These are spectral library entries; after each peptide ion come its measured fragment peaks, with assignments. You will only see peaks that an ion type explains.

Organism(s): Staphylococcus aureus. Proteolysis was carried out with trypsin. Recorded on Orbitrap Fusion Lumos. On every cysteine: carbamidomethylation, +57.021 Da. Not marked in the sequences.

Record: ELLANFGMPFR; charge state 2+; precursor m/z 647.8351
#1 120.081|1 (imm(F))
#2 157.134|2 (internal-LA-CO)
#3 175.119|7 (y(1))
#4 185.128|3 (internal-LA)
#5 186.087|2 (internal-AN)
#6 199.180|1 (internal-LL-CO)
#7 215.139|38 (a(2))
#8 225.124|5 (b(2)-H2O)
#9 227.176|1 (internal-LL)
#10 234.124|2 (internal-NF-CO)
#11 243.134|33 (b(2))
#12 245.130|1 (internal-PF)
#13 262.118|2 (internal-NF)
#14 299.171|4 (internal-LAN)
#15 305.164|2 (y(2)-NH3)
#16 319.140|2 (internal-NFG)
#17 333.157|1 (internal-ANF)
#18 338.208|14 (b(3)-H2O)
#19 356.218|7 (b(3))
#20 402.214|17 (y(3)-NH3)
#21 409.247|2 (b(4)-H2O)
#22 419.240|30 (y(3))
#23 427.255|1 (b(4))
#24 523.288|2 (b(5)-H2O)
#25 550.282|10 (y(4))
#26 607.302|54 (y(5))
#27 670.358|3 (b(6)-H2O)
#28 754.371|44 (y(6))
#29 851.388|10 (y(7)-NH3)
#30 868.412|76 (y(7))
#31 922.424|14 (y(8)-NH3)
#32 939.450|100 (y(8))
#33 1035.512|4 (y(9)-NH3)
#34 1052.532|62 (y(9))
Certainty: confident

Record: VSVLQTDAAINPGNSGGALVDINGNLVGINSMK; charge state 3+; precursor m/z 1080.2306
#1 147.113|6 (y(1))
#2 187.109|6 (b(2))
#3 242.152|5 (internal-LQ)
#4 268.167|16 (b(3)-H2O)
#5 269.125|13 (internal-NPG)
#6 286.177|10 (b(3))
#7 365.188|11 (y(3))
#8 399.263|7 (b(4))
#9 470.201|11 (internal-PGNSGG)
#10 479.232|40 (y(4))
#11 592.309|5 (y(5))
#12 649.339|81 (y(6))
#13 725.386|7 (b(7)-H2O)
#14 748.404|40 (y(7))
#15 796.420|7 (b(8)-H2O)
#16 814.426|9 (b(8))
#17 861.489|11 (y(8))
#18 867.457|19 (b(9)-H2O)
#19 885.476|22 (b(9))
#20 980.540|9 (b(10)-H2O)
#21 981.520|12 (b(10)-NH3)
#22 998.558|14 (b(10))
#23 1032.558|43 (y(10))
#24 1095.562|13 (b(11)-NH3)
#25 1112.595|16 (b(11))
#26 1129.572|8 (y(11)-NH3)
#27 1146.602|67 (y(11))
#28 1259.685|33 (y(12))
#29 1357.692|10 (y(13)-NH3)
#30 1374.713|100 (y(13))
#31 1473.782|57 (y(14))
#32 1586.872|10 (y(15))
#33 2127.094|36 (y(22))
Certainty: confident

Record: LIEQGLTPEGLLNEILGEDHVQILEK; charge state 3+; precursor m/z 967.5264
#1 199.180|31 (a(2))
#2 227.103|5 (internal-PE)
#3 227.175|19 (b(2))
#4 240.098|8 (internal-EQ-H2O)
#5 243.134|5 (internal-IE)
#6 258.108|5 (internal-EQ)
#7 276.156|5 (y(2))
#8 284.124|9 (internal-PEG)
#9 297.119|11 (internal-EQG-H2O)
#10 299.172|5 (internal-QGL)
#11 315.130|6 (internal-EQG)
#12 356.218|6 (b(3))
#13 369.213|9 (internal-GLTP)
#14 389.240|14 (y(3))
#15 397.209|11 (internal-PEGL)
#16 400.219|5 (internal-QGLT)
#17 428.214|5 (internal-IEQG)
#18 470.261|6 (internal-LLNE)
#19 502.324|8 (y(4))
#20 510.292|7 (internal-PEGLL)
#21 541.298|9 (b(5))
#22 624.336|8 (internal-PEGLLN)
#23 630.383|13 (y(5))
#24 729.451|7 (y(6))
#25 1110.576|7 (y(9))
#26 1167.599|68 (y(10))
#27 1263.664|6 (y(11)-NH3)
#28 1280.681|69 (y(11))
#29 1393.766|34 (y(12))
#30 1504.795|5 (y(13)-H2O)
#31 1522.806|17 (y(13))
#32 1636.852|39 (y(14))
#33 1749.935|33 (y(15))
#34 1920.031|21 (b(18))
#35 2049.077|6 (y(18))
#36 2128.118|17 (y(19)-H2O)
#37 2146.138|100 (y(19))
#38 2230.164|5 (y(20)-NH3)
#39 2247.188|23 (y(20))
Certainty: confident

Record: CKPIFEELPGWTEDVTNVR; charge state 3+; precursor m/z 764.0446
#1 120.081|3 (imm(F))
#2 155.082|3 (internal-PG)
#3 159.092|13 (imm(W))
#4 175.120|4 (y(1))
#5 183.149|3 (internal-PI-CO)
#6 211.145|3 (internal-PI)
#7 271.122|2 (b(2)-H2O)
#8 272.107|2 (b(2)-NH3)
#9 274.187|1 (y(2))
#10 277.119|2 (internal-FE)
#11 289.134|4 (b(2))
#12 341.163|6 (internal-PGW)
#13 358.214|3 (internal-PIF)
#14 388.234|2 (y(3))
#15 406.162|4 (internal-FEE)
#16 442.210|2 (internal-PGWT)
#17 487.256|5 (internal-PIFE)
#18 489.282|12 (y(4))
#19 499.266|2 (b(4))
#20 519.249|2 (internal-IFEE)
#21 588.347|16 (y(5))
#22 616.302|14 (internal-PIFEE)
#23 646.341|2 (b(5))
#24 686.282|3 (internal-PGWTED)
#25 703.378|19 (y(6))
#26 729.384|9 (internal-PIFEEL)
#27 775.391|4 (b(6))
#28 832.420|27 (y(7))
#29 876.434|2 (a(7))
#30 886.417|2 (b(7)-H2O)
#31 904.429|26 (b(7))
#32 933.468|56 (y(8))
#33 989.522|5 (a(8))
#34 1000.490|3 (b(8)-NH3)
#35 1017.515|19 (b(8))
#36 1058.504|3 (b(18)²⁺)
#37 1119.550|11 (y(9))
#38 1171.581|8 (b(10))
#39 1176.572|35 (y(10))
#40 1255.610|11 (y(11)-H2O)
#41 1273.625|100 (y(11))
Certainty: confident